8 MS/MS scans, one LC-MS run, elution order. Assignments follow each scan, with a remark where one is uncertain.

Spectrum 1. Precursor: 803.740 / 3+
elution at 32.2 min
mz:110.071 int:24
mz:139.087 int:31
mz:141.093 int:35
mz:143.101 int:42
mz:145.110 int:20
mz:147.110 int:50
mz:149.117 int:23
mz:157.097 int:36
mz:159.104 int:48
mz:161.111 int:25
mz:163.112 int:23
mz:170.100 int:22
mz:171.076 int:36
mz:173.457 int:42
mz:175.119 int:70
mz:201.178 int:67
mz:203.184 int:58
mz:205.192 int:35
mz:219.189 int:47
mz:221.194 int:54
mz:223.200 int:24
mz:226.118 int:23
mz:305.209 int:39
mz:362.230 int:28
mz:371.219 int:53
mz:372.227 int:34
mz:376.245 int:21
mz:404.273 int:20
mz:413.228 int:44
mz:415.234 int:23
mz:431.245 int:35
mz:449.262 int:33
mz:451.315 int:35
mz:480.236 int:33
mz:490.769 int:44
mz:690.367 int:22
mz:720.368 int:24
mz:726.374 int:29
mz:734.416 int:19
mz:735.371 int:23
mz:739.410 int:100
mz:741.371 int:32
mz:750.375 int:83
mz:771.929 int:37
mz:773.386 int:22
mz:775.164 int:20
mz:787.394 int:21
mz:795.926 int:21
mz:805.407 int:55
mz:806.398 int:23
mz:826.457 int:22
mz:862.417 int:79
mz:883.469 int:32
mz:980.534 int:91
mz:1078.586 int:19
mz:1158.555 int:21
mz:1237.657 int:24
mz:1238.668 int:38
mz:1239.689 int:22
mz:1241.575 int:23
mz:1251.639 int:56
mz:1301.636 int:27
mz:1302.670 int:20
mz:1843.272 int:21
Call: [iTRAQ8plex]-GSP[Oxidation]GADGPAGAP[Oxidation]GTPGPQGIAGQR, 0.40
Assigned peaks: 175.12 y1; 226.12 internal GPA; 305.21 intact tag; 362.23 b1; 449.26 b2; 490.77 y10++; 690.37 b5; 787.39 b6-H2O; 805.41 b6; 826.46 y8; 862.42 b7; 883.47 y9; 980.53 y10; 1158.56 b11; 1251.64 y13

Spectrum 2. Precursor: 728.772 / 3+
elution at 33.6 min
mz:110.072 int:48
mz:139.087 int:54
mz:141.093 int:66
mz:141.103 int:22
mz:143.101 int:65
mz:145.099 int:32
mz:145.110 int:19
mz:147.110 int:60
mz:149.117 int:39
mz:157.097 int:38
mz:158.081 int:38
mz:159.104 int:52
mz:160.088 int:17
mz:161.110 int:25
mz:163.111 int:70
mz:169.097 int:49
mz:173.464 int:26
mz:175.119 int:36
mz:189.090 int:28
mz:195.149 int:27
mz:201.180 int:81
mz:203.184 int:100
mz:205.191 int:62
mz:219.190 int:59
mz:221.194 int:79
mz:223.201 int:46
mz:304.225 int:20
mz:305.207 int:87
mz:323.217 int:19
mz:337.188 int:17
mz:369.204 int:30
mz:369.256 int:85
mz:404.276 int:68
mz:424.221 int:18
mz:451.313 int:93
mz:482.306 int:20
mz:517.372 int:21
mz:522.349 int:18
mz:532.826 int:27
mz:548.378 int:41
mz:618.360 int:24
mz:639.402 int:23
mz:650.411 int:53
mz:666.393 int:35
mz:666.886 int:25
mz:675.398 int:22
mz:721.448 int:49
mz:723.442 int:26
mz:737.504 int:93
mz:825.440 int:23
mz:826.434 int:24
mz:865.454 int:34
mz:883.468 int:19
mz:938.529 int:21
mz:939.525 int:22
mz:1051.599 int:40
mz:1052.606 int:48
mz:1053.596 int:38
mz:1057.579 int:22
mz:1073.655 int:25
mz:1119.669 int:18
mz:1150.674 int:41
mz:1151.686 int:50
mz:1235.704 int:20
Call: [iTRAQ8plex]-K[iTRAQ8plex]PETPTSLAGAAK[iTRAQ8plex] at M+1, 0.99
Calculated mass: 2182.3089 Da; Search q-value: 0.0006
Assigned peaks: 369.26 b1++; 451.31 y1; 482.31 b3++; 522.35 y2; 532.83 b4++; 650.41 y4; 666.39 b7-H2O++; 666.89 b7-NH3++; 675.40 b7++; 721.45 y5; 737.50 b1; 1119.67 y9

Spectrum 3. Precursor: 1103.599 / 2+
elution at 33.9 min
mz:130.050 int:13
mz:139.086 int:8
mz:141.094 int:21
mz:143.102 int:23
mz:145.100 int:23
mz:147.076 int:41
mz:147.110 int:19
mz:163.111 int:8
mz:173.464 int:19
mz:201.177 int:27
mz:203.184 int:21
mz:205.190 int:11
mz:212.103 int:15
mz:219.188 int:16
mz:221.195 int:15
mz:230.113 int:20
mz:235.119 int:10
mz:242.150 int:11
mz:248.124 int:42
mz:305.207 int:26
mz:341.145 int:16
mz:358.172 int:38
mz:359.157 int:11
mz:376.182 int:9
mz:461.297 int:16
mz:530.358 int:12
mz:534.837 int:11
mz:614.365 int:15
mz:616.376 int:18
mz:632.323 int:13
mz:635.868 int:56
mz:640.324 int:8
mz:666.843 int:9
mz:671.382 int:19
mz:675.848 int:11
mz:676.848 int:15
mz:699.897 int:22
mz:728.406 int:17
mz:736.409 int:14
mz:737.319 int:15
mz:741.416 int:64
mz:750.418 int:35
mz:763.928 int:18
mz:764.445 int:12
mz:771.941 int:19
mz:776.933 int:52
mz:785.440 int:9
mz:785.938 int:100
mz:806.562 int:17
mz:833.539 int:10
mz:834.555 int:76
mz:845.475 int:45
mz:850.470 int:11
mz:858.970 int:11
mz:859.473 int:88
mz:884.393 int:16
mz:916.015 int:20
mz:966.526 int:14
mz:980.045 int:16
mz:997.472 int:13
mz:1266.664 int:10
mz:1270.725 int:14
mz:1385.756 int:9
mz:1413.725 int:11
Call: [iTRAQ8plex]-PK[iTRAQ8plex]PHSDAGTAFIQTQ, 0.99
Calculated mass: 2205.2003 Da; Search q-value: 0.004
Assigned peaks: 130.05 y1-NH3; 147.08 y1; 230.11 y2-H2O; 235.12 internal PH; 242.15 internal IQ; 248.12 y2; 358.17 y3-H2O; 359.16 y3-NH3; 376.18 y3; 530.36 internal K[iTRAQ8plex]P; 671.38 b7++; 699.90 b8++; 741.42 b9-H2O++; 750.42 b9++; 776.93 b10-H2O++; 785.94 b10++; 806.56 a2; 834.56 b2; 850.47 b11-H2O++; 859.47 b11++; 916.02 b12++; 980.05 b13++; 1270.73 b6

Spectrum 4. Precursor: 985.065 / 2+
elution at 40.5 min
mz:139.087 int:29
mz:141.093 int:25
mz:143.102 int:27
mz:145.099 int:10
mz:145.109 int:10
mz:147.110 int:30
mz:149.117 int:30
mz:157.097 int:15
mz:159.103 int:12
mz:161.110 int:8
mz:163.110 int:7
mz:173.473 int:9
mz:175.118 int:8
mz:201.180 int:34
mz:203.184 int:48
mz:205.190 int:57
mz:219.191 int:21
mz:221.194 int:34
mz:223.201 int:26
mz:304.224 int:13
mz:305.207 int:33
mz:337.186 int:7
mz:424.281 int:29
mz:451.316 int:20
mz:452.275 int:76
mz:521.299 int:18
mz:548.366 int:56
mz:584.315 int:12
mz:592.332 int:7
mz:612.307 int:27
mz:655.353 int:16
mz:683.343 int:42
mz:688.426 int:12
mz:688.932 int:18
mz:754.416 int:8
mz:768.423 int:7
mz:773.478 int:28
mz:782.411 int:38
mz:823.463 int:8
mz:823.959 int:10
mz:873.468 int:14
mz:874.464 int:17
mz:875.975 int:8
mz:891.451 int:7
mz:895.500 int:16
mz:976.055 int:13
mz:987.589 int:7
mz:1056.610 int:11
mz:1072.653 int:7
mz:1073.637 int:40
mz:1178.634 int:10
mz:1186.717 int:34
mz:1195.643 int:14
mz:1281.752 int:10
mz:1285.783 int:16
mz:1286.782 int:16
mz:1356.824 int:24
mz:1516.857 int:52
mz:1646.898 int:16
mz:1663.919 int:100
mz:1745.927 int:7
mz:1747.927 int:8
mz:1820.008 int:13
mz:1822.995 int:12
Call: [iTRAQ8plex]-FC[Carbamidomethyl]AVISGRPQPK[iTRAQ8plex] at M+1, 0.99
Calculated mass: 1967.1236 Da; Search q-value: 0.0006
Assigned peaks: 424.28 a1; 451.32 y1; 452.28 b1; 548.37 y2; 584.32 a2; 612.31 b2; 655.35 a3; 683.34 b3; 754.42 a4; 773.48 y4; 782.41 b4; 895.50 b5; 976.06 prec-NH3++; 1056.61 y7-NH3; 1073.64 y7; 1178.63 b8-NH3; 1186.72 y8; 1195.64 b8; 1285.78 y9; 1286.78 y9 M+1; 1356.82 y10; 1516.86 y11

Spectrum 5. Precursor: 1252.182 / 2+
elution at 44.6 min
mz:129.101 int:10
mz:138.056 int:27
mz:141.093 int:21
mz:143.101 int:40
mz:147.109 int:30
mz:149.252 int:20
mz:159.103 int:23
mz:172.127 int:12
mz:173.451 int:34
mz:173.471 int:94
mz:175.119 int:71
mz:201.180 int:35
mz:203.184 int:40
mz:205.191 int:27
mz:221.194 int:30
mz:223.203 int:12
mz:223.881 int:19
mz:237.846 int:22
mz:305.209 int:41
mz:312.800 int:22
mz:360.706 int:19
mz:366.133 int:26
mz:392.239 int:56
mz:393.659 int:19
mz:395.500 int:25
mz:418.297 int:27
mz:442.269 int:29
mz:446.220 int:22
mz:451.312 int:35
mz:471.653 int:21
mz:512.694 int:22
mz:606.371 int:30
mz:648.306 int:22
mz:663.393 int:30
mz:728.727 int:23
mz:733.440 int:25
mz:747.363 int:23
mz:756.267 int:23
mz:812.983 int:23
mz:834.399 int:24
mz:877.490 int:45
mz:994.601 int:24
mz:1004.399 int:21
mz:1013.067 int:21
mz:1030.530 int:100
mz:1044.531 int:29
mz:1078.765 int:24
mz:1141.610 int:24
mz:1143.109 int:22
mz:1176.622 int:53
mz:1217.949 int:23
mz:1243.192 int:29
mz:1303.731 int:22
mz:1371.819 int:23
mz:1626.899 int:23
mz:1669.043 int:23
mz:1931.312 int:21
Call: [iTRAQ8plex]-SLTGVDYK[iTRAQ8plex]PVSVTGAEDR at M+1, 0.99
Calculated mass: 2501.3587 Da; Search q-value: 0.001
Assigned peaks: 175.12 y1; 392.24 b1; 606.37 b3; 648.31 y6; 663.39 b4; 747.36 y7; 834.40 y8; 877.49 b6; 1030.53 y10; 1243.19 prec-NH3++

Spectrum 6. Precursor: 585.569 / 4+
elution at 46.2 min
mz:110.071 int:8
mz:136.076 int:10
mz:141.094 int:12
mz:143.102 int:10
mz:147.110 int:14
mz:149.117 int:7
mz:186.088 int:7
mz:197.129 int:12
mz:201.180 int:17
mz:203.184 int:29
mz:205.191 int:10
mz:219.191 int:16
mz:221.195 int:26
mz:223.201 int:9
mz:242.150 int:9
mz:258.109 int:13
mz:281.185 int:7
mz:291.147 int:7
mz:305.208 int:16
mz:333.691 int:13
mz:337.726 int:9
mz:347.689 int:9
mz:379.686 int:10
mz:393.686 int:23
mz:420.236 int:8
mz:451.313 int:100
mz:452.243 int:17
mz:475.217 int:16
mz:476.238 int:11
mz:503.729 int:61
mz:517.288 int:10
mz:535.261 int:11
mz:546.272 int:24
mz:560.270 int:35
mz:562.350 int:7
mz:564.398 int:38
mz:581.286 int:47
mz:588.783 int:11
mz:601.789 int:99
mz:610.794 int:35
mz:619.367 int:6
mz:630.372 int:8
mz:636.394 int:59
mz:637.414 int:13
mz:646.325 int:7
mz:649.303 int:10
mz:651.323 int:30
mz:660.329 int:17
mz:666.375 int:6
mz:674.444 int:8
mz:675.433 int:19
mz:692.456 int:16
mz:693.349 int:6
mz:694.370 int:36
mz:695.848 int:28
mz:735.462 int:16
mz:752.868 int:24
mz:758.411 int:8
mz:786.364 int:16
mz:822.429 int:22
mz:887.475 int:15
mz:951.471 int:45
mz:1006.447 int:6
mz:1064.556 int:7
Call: [iTRAQ8plex]-DDGGHYGITVANVVGQK[iTRAQ8plex] at M+1, 0.99
Calculated mass: 2337.2538 Da; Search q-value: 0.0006
Assigned peaks: 110.07 imm(H); 136.08 imm(Y); 186.09 internal AN; 393.69 b5++; 420.24 b1; 451.31 y1; 475.22 b6++; 503.73 b7++; 535.26 b2; 560.27 b8++; 562.35 y2-NH3; 601.79 b9-H2O++; 610.79 b9++; 619.37 y3-NH3; 636.39 y3; 649.30 b4; 651.32 b10-H2O++; 660.33 b10++; 695.85 b11++; 735.46 y4; 752.87 b12++; 786.36 b5; 1006.45 b7

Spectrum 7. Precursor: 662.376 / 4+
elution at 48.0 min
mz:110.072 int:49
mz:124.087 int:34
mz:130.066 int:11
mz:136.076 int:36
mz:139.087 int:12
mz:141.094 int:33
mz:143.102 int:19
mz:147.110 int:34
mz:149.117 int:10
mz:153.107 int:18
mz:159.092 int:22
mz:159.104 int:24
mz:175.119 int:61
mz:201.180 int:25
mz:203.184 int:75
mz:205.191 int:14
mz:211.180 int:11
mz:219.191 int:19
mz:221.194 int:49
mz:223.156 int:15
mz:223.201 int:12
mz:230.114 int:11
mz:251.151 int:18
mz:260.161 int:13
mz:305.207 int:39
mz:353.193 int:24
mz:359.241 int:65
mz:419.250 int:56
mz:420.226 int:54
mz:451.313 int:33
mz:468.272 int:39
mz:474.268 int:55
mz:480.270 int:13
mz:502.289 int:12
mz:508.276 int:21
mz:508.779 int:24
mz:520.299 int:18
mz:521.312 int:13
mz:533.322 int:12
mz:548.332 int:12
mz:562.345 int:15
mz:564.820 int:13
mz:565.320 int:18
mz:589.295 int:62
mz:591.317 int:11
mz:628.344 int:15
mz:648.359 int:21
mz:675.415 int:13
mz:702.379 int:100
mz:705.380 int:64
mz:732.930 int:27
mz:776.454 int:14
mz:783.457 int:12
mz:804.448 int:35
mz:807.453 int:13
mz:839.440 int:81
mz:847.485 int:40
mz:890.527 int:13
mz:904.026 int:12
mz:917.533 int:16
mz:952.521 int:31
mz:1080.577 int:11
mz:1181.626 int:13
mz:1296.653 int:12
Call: [iTRAQ8plex]-NTQGVLK[iTRAQ8plex]DTQLHLDDAIR at M+1, 0.99
Calculated mass: 2644.4758 Da; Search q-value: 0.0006
Assigned peaks: 110.07 imm(H); 175.12 y1; 223.16 internal LH-CO; 230.11 internal TQ; 251.15 internal LH; 359.24 y3; 419.25 b1; 420.23 y7++; 474.27 y4; 502.29 b2-H2O; 520.30 b2; 548.33 internal K[iTRAQ8plex]D; 589.30 y5; 591.32 y10++; 648.36 b3; 675.42 b7++; 702.38 y6; 705.38 b4; 732.93 b8++; 776.45 a5; 783.46 b9++; 804.45 b5; 839.44 y7; 847.49 b10++; 904.03 b11++; 917.53 b6; 952.52 y8; 1080.58 y9; 1181.63 y10; 1296.65 y11

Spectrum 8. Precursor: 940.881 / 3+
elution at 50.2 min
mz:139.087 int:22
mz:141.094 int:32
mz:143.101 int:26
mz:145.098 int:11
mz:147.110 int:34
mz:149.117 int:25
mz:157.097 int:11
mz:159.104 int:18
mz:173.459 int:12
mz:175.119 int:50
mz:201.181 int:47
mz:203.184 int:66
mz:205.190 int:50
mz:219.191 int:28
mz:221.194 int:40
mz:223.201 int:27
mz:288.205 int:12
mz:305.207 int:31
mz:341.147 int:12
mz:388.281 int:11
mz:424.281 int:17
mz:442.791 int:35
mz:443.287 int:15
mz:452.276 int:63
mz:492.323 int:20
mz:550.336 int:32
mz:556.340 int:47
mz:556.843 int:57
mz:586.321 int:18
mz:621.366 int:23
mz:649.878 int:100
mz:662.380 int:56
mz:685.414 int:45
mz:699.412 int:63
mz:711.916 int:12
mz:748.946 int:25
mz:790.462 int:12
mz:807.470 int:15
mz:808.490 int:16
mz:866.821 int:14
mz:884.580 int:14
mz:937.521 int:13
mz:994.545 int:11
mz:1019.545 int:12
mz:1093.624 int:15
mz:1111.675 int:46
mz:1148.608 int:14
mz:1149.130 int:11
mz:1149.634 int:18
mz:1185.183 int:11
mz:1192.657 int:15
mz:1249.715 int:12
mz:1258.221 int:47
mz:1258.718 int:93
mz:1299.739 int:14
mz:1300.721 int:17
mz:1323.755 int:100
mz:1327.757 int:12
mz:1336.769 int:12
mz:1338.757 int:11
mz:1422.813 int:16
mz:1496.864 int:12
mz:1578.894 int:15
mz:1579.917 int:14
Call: [iTRAQ8plex]-FK[iTRAQ8plex]VEEGVVPDK[iTRAQ8plex]EYVLR at M+1, 0.99
Calculated mass: 2818.6361 Da; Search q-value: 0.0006
Assigned peaks: 157.10 internal GV; 175.12 y1; 288.21 y2; 424.28 a1; 442.79 b2++; 452.28 b1; 492.32 b3++; 550.34 y4; 556.34 y6++; 556.84 b4++; 621.37 b5++; 649.88 b6++; 662.38 y8++; 699.41 b7++; 711.92 y9++; 748.95 b8++; 790.46 internal K[iTRAQ8plex]VEE; 884.58 b2; 1111.68 y6; 1258.22 b14-NH3++; 1258.72 b14-NH3++ M+1; 1323.76 y8; 1422.81 y9; 1496.86 b8; 1578.89 y11

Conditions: The sample material stems from Sus scrofa domesticus. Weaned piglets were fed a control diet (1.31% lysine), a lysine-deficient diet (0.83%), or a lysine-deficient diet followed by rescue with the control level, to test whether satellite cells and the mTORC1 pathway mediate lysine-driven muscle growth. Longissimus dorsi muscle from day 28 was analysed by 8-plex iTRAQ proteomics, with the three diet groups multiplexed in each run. The sample: run type: fraction series; strain: Duroc x Landrace x Large White crossbred; material: longissimus dorsi skeletal muscle; multiplexed diets: control (1.31% lysine), lysine deficiency (0.83% lysine), lysine rescue, pooled reference; fraction: 14. The protease used was trypsin. The instrument was Orbitrap Fusion, and the fragmentation method was HCD.